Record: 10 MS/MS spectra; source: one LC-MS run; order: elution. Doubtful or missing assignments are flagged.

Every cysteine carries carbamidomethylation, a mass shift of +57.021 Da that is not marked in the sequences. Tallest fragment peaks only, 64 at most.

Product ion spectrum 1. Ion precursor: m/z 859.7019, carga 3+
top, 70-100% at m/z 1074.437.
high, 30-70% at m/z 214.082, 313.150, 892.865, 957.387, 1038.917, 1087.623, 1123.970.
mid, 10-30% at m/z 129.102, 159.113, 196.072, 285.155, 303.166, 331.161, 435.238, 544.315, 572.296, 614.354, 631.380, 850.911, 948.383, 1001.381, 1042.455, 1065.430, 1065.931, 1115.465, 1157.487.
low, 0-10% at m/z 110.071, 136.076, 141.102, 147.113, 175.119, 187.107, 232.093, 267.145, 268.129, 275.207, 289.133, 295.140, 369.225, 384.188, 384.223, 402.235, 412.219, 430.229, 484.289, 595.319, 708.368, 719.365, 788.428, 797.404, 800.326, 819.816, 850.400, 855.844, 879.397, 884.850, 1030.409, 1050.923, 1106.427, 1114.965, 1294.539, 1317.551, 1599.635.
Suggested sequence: GSSVVAYEGQSW[Dioxidation]HDYCFHCKK, 90%
Modified residues: dioxidation on W12
Explained intensity: 70%
Observed mass: 2576.084 Da
Interpreted peaks: 110.071: immonium H, 129.102: y1-H2O, 136.076: immonium Y, 147.113: y1, 159.113: int SV-CO, 187.107: int SV, 214.082: b3-H2O, 232.093: b3, 275.207: y2, 289.133: int CK, 303.166: a4, 313.150: b4-H2O, 331.161: b4, 402.235: a5, 412.219: b5-H2O, 430.229: b5, 435.238: y3, 572.296: y4, 719.365: y5, 800.326: y11++, 850.400: b9, 855.844: y12-NH3++, 879.397: y6, 892.865: y13++, 948.383: y14-H2O++, 957.387: y14++, 1030.409: y15-NH3++, 1038.917: y15++, 1042.455: y7, 1065.430: y16-H2O++, 1065.931: y16-NH3++, 1074.437: y16++, 1114.965: y17-H2O++, 1115.465: y17-NH3++, 1123.970: y17++, 1157.487: y8, 1294.539: y9, 1599.635: y11

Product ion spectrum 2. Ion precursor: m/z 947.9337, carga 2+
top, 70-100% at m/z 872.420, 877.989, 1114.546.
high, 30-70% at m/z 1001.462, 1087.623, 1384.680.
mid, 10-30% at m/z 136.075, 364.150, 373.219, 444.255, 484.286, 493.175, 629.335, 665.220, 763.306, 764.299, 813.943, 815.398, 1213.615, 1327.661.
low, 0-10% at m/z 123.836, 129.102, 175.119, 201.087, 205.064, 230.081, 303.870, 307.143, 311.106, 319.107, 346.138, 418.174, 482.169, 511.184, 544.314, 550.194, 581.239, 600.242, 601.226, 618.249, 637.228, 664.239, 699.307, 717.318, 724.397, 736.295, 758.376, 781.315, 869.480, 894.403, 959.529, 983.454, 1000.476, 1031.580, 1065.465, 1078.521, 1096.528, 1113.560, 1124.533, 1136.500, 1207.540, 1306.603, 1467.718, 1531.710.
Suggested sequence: EAYM[Oxidation]GNVLQ[Deamidated]GGEGQAPTR, 99%
Modified residues: oxidation on M4 and deamidation on Q9
Explained intensity: 64%
Protein: Acetyl-CoA acetyltransferase, mitochondrial (ACAT1, P24752)
Protein positions: 88-105
Species: Homo sapiens
Observed mass: 1893.853 Da
Interpreted peaks: 136.075: immonium Y, 175.119: y1, 201.087: b2, 205.064: int M[Oxidation]G, 311.106: int YM[Oxidation], 319.107: int M[Oxidation]GN, 346.138: b3-H2O, 364.150: b3, 373.219: y3, 418.174: int M[Oxidation]GNV, 444.255: y4, 482.169: int YM[Oxidation]GN, 493.175: b4-H2O, 511.184: b4, 550.194: b5-H2O, 618.249: b6-CH4SO, 629.335: y6, 664.239: b6-H2O, 665.220: b6-NH3, 717.318: b7-CH4SO, 758.376: y7, 763.306: b7-H2O, 781.315: b7, 815.398: y8, 872.420: y9, 894.403: b8, 983.454: y10-H2O, 1001.462: y10, 1096.528: y11-H2O, 1114.546: y11, 1213.615: y12, 1327.661: y13, 1384.680: y14, 1467.718: y15-CH4SO, 1531.710: y15

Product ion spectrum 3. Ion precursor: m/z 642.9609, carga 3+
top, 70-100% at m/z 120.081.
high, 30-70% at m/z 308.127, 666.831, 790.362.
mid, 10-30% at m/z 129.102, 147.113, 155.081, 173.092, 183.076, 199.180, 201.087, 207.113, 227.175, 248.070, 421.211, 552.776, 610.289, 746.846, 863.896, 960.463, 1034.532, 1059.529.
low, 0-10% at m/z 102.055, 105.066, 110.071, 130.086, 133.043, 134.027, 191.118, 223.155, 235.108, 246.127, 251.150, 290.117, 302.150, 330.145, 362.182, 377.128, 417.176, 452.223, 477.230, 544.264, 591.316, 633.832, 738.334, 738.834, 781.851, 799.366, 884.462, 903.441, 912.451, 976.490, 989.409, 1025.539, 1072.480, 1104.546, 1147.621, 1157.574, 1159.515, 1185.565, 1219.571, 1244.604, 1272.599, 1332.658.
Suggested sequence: EAFSCIDQN[Deamidated]RDGIICK, 30%
Observed mass: 1925.861 Da
Interpreted peaks: 102.055: a1, 120.081: immonium F, 129.102: y1-H2O, 130.086: y1-NH3, 133.043: immonium C(cam), 147.113: y1, 173.092: a2, 183.076: b2-H2O, 199.180: int II-CO, 201.087: b2, 207.113: int FS-CO, 227.175: int II, 235.108: int FS, 248.070: int SC, 290.117: y2-NH3, 330.145: b3-H2O, 417.176: b4-H2O, 544.264: y9-NH3++, 552.776: y9++, 610.289: y10++, 666.831: y11++, 738.334: y12-NH3++, 738.834: y12-NH3++ isotope, 746.846: y12++, 781.851: y13-NH3++, 790.362: y13++, 863.896: y14++, 976.490: y8, 1104.546: y9, 1219.571: y10, 1332.658: y11

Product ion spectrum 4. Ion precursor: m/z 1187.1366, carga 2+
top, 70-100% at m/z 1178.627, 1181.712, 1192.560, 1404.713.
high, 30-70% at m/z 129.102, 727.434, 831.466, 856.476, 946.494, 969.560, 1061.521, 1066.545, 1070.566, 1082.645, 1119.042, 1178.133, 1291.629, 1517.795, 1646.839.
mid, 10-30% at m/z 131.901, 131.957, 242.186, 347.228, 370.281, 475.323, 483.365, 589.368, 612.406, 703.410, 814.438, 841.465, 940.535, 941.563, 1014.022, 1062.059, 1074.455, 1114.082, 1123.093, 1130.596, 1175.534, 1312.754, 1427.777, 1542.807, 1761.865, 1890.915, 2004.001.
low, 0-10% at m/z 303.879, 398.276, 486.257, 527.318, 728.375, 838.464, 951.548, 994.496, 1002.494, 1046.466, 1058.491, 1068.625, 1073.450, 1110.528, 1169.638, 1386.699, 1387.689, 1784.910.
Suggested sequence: AKQ[Deamidated]ILATVKNIMDSVNLAAEDK, 25%
Observed mass: 2372.259 Da
Interpreted peaks: 129.102: y1-H2O, 727.434: b7, 946.494: y9, 1061.521: y10, 1068.625: b10, 1114.082: b21++, 1175.534: y11-NH3, 1178.133: precursor-H2O++, 1178.627: precursor-NH3++, 1181.712: b11, 1192.560: y11, 1312.754: b12, 1427.777: b13, 1646.839: y15

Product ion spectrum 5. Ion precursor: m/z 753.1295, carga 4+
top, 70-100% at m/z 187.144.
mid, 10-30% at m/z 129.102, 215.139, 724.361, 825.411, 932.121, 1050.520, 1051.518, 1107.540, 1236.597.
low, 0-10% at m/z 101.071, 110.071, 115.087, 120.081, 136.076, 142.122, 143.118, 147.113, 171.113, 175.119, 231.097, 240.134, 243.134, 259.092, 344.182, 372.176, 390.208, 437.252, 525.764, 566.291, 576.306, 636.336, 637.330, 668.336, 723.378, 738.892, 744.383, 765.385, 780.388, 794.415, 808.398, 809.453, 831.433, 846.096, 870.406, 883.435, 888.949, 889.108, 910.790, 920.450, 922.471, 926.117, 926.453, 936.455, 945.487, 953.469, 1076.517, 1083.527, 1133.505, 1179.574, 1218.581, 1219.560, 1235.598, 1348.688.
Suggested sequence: TIEELEKEM[Oxidation]LN[Deamidated]GQKLQGPQTSAEVYR via the M+1 peak, 90%
Modified residues: oxidation on M9 and deamidation on N11
Explained intensity: 71%
Protein: Glycerol-3-phosphate dehydrogenase 1-like protein (GPD1L, Q8N335)
Protein positions: 285-310
Species: Homo sapiens
Observed mass: 3008.489 Da (M+1 peak)
Interpreted peaks: 101.071: immonium Q, 136.076: immonium Y, 175.119: y1, 187.144: a2, 215.139: b2, 231.097: int EE-CO, 243.134: int IE, 259.092: int EE, 344.182: b3, 372.176: int IEE, 437.252: y3, 525.764: y9++, 566.291: y4, 637.330: y5, 724.361: y6, 738.892: y13++, 765.385: y20+++, 794.415: y14-NH3++, 808.398: y21+++, 825.411: y7, 831.433: y15++, 846.096: y22+++, 888.949: y16++, 889.108: y23+++, 932.121: y24+++, 945.487: y17++, 953.469: y8, 1050.520: y9, 1051.518: y9 isotope, 1083.527: y19++, 1107.540: y10, 1218.581: y11-NH3, 1235.598: y11, 1236.597: y11 isotope, 1348.688: y12

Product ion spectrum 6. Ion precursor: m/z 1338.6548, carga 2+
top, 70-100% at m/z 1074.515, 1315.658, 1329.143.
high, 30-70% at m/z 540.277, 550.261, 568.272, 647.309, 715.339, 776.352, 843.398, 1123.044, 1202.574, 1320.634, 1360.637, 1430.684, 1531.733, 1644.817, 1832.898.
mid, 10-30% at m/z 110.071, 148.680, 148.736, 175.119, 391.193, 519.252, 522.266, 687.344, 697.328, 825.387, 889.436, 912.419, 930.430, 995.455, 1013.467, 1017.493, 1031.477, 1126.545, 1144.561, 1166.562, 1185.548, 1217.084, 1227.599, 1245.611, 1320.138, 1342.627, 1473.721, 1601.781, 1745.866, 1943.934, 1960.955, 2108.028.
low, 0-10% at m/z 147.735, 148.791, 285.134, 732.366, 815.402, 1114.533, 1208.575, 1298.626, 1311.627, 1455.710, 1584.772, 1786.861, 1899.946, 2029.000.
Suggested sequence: EITSHFQSTLTDIQGQIEQQSER via the M+1 peak, 99%
Modified residues: none
Explained intensity: 90%
Protein: Beta-taxilin (TXLNB, Q8N3L3)
Protein positions: 245-267
Species: Homo sapiens
Observed mass: 2675.295 Da (M+1 peak)
Interpreted peaks: 110.071: immonium H, 175.119: y1, 285.134: int HF, 391.193: y3, 519.252: y4, 540.277: a5, 550.261: b5-H2O, 568.272: b5, 647.309: y5, 687.344: a6, 697.328: b6-H2O, 715.339: b6, 776.352: y6, 815.402: a7, 825.387: b7-H2O, 843.398: b7, 889.436: y7, 912.419: b8-H2O, 930.430: b8, 1013.467: b9-H2O, 1017.493: y8, 1031.477: b9, 1074.515: y9, 1114.533: y19-NH3++, 1123.044: y19++, 1126.545: b10-H2O, 1144.561: b10, 1166.562: y20++, 1185.548: y10-NH3, 1202.574: y10, 1208.575: y21-NH3++, 1217.084: y21++, 1227.599: b11-H2O, 1245.611: b11, 1298.626: y11-NH3, 1315.658: y11, 1329.143: precursor-H2O++, 1342.627: b12-H2O, 1360.637: b12, 1430.684: y12, 1455.710: b13-H2O, 1473.721: b13, 1531.733: y13, 1601.781: b14, 1644.817: y14, 1745.866: y15, 1786.861: b16, 1832.898: y16, 1899.946: b17, 1943.934: y17-NH3, 1960.955: y17, 2029.000: b18, 2108.028: y18

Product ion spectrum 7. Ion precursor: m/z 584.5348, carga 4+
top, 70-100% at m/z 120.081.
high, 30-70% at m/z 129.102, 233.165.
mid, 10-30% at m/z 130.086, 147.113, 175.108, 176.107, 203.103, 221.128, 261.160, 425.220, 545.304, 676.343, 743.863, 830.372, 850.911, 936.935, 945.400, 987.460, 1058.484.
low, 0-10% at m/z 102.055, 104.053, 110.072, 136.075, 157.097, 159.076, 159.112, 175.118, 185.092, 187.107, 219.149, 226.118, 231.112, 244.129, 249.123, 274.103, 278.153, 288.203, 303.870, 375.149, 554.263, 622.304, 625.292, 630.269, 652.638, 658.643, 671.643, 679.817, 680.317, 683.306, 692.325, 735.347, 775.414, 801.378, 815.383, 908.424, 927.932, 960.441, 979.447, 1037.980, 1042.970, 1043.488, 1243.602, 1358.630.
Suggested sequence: IFTTGDVN[Deamidated]KDGKLDFEEFMK, 98%
Modified residues: deamidation on N8
Explained intensity: 80%
Protein: Mitochondrial adenyl nucleotide antiporter SLC25A24 (SLC25A24, Q6NUK1)
Protein positions: 63-82
Species: Homo sapiens
Observed mass: 2334.110 Da
Interpreted peaks: 102.055: immonium E, 104.053: immonium M, 120.081: immonium F, 129.102: y1-H2O, 130.086: y1-NH3, 147.113: y1, 159.076: int TG, 175.108: int TT-CO, 185.092: int TT-H2O, 203.103: int TT, 221.128: int FT-CO, 231.112: int FT-H2O, 233.165: a2, 244.129: int N[Deamidated]K, 249.123: int FT, 261.160: b2, 274.103: int TGD, 278.153: y2, 375.149: int TTGD, 425.220: y3, 554.263: y4, 622.304: y10++, 658.643: y17+++, 679.817: y11++, 680.317: y11++ isotope, 683.306: y5, 692.325: y18+++, 735.347: y12-NH3++, 743.863: y12++, 801.378: y13++, 830.372: y6, 850.911: y14++, 908.424: y15++, 927.932: y16-H2O++, 936.935: y16++, 945.400: y7, 987.460: y17++, 1037.980: y18++, 1058.484: y8, 1243.602: y10, 1358.630: y11

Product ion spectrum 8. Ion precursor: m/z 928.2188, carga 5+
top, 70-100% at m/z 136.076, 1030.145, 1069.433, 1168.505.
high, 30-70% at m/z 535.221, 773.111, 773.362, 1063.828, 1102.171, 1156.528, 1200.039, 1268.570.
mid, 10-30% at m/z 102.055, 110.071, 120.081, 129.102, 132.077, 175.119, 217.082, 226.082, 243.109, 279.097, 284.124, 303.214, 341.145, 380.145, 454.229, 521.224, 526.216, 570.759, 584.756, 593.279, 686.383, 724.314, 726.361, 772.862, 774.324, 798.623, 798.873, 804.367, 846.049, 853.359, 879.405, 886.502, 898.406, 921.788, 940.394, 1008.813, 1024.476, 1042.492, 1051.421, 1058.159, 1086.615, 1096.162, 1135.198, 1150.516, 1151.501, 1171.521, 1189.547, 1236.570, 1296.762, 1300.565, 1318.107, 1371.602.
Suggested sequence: NQNVHMESEVYDTPENIVHGSGSQLFDHVAECLGDFM[Oxidation]EKR via the M+2 peak, 95%
Modified residues: oxidation on M37
Explained intensity: 76%
Protein: Hexokinase-1 (HK1, P19367)
Protein positions: 102-141
Species: Homo sapiens
Observed mass: 4636.058 Da (M+2 peak)
Interpreted peaks: 102.055: immonium E, 110.071: immonium H, 120.081: immonium F, 136.076: immonium Y, 175.119: y1, 217.082: int ES, 226.082: b2-NH3, 243.109: b2, 279.097: int YD, 303.214: y2, 341.145: int PEN, 380.145: int YDT, 454.229: int PENI, 526.216: b9-H2O++, 535.221: b9++, 584.756: b10++, 593.279: b5, 724.314: b6, 726.361: y5, 774.324: b13++, 804.367: y13++, 846.049: y22+++, 853.359: b7, 898.406: y7, 940.394: b8, 1030.145: y27+++, 1051.421: b9-H2O, 1063.828: y28+++, 1069.433: b9, 1102.171: y29+++, 1156.528: y30+++, 1168.505: b10, 1171.521: y9, 1189.547: y31+++, 1200.039: y21++, 1236.570: y10-CH4SO, 1268.570: y22++, 1300.565: y10, 1318.107: y23++, 1371.602: y11

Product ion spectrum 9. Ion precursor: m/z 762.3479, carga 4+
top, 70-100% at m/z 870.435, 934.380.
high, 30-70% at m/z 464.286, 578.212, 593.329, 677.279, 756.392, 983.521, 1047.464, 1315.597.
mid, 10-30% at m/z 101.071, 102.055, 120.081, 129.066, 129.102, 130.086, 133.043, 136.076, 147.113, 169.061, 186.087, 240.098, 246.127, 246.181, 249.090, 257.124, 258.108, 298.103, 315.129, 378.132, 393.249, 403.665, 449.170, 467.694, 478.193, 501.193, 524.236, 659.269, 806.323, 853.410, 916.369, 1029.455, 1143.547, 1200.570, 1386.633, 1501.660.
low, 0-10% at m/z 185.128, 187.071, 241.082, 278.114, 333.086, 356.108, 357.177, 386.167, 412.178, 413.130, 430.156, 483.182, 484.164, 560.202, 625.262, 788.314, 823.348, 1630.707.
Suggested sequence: M[Oxidation]TEAEVEQLLAGQEDAN[Deamidated]GCINYEAFVK, 99%
Modified residues: oxidation on M1 and deamidation on N17
Explained intensity: 86%
Protein: Myosin light chain 4 (MYL4, P12829)
Protein positions: 166-192
Species: Homo sapiens
Observed mass: 3045.362 Da
Interpreted peaks: 101.071: immonium Q, 102.055: immonium E, 120.081: immonium F, 129.066: int AG, 129.102: y1-H2O, 130.086: y1-NH3, 133.043: immonium C(cam), 136.076: immonium Y, 147.113: y1, 185.128: int LA, 186.087: int GQ, 187.071: int DA, 240.098: int EQ-H2O, 246.181: y2, 249.090: b2, 257.124: int AGQ, 258.108: int EQ, 278.114: int NY, 315.129: int GQE, 333.086: int N[Deamidated]GC, 357.177: int VEQ, 378.132: b3, 386.167: int AGQE, 393.249: y3, 430.156: int GQED, 449.170: b4, 464.286: y4, 478.193: int NYEA, 560.202: b5-H2O, 578.212: b5, 593.329: y5, 659.269: b6-H2O, 677.279: b6, 756.392: y6, 788.314: b7-H2O, 806.323: b7, 853.410: y7-NH3, 870.435: y7, 916.369: b8-H2O, 934.380: b8, 983.521: y8, 1029.455: b9-H2O, 1047.464: b9, 1143.547: y9, 1200.570: y10, 1315.597: y11, 1386.633: y12, 1501.660: y13, 1630.707: y14

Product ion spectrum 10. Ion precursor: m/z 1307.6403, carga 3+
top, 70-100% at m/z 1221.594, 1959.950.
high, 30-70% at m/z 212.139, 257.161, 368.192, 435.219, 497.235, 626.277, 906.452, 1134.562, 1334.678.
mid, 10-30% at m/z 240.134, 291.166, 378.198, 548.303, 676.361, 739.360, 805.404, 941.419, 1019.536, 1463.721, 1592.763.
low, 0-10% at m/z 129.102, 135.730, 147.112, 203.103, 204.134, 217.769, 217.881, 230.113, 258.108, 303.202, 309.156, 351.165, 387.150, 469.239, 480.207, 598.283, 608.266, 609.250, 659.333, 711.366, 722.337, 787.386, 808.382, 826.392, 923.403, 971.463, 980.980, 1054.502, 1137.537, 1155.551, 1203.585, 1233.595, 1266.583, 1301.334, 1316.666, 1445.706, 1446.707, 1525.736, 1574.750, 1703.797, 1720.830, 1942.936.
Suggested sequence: SILEN[Deamidated]TPESHADHSSLKLALERAEELCSQVNEGVR via the M+1 peak, 35%
Observed mass: 3919.899 Da (M+1 peak)
Interpreted peaks: 257.161: y2-NH3, 659.333: b6, 739.360: b7-NH3, 971.463: y17-H2O++, 980.980: b18++, 1942.936: b18-H2O, 1959.950: y17

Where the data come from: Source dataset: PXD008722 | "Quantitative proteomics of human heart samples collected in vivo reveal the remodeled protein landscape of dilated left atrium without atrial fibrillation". Taxonomy: Homo sapiens. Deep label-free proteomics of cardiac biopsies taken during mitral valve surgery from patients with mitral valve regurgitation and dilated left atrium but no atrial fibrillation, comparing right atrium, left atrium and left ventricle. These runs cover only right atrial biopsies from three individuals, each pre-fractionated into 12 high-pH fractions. For digestion, trypsin was used. Instrument: Q Exactive (fragmentation by HCD).